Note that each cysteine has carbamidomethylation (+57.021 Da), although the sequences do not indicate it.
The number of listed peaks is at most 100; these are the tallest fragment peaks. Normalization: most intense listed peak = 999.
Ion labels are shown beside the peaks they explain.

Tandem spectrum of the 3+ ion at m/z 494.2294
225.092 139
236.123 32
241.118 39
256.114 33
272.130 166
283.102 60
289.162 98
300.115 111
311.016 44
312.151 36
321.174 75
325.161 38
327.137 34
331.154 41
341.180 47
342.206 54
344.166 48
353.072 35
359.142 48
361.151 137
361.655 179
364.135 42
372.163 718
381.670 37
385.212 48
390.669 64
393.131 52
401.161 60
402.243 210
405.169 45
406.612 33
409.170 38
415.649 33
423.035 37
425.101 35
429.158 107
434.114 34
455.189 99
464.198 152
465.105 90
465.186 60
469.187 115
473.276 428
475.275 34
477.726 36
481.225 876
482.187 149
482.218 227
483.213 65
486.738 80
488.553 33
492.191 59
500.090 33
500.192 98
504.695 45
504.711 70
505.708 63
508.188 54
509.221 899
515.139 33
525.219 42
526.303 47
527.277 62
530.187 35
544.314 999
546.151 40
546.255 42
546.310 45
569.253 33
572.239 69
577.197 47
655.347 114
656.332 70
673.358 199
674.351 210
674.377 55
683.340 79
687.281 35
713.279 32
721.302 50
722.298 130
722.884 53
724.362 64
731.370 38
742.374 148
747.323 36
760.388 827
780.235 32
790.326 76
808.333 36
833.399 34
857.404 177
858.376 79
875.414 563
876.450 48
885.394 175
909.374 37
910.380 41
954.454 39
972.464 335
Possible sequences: unidentified
Measured neutral mass: 1479.666 Da

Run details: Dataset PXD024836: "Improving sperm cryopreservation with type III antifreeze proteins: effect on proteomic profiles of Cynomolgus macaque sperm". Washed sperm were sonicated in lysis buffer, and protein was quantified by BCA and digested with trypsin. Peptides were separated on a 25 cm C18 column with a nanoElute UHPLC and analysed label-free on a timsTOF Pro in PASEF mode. Experimental condition: organism: Macaca fascicularis; material: sperm. Enzyme used for proteolysis: trypsin. The instrument in this experiment was timsTOF Pro.